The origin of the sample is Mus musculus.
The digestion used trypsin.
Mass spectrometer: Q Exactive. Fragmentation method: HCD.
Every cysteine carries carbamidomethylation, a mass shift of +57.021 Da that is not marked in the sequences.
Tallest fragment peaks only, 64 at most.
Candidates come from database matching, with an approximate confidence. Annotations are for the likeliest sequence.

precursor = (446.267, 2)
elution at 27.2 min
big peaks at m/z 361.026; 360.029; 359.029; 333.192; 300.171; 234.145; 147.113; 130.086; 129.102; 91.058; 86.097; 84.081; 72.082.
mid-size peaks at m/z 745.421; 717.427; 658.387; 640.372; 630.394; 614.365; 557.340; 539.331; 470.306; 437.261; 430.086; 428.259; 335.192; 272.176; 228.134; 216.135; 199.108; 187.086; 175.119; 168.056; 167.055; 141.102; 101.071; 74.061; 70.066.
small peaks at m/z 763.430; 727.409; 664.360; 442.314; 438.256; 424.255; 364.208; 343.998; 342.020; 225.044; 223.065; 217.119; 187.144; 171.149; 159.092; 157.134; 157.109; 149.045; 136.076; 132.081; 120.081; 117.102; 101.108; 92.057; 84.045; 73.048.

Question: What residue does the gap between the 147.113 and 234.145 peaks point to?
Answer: The gap amounts to 87.032; the matching residue is serine (S) at residue mass 87.032.

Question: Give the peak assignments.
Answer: 147.113 (y1 +K), 234.145 (y2 +S), 335.192 (y3 +T), 470.306 (b4), 557.340 (b5 +S), 658.387 (b6 +T), 745.421 (b7 +S), 129.102 (y1-H2O), 130.086 (y1-NH3), 216.135 (y2-H2O), 217.119 (y2-NH3), 539.331 (b5-H2O), 640.372 (b6-H2O), 727.409 (b7-H2O), 364.208 (b7-H2O^2), 442.314 (a4), 630.394 (a6), 717.427 (a7), 437.261 (p-H2O^2), 74.061 (immonium T), 84.081 (immonium K-NH3), 86.097 (immonium L/I), 101.108 (immonium K)

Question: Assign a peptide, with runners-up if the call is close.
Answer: RLSLSTSK, probability 0.98

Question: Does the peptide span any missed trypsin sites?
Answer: Yes, 1: after R1.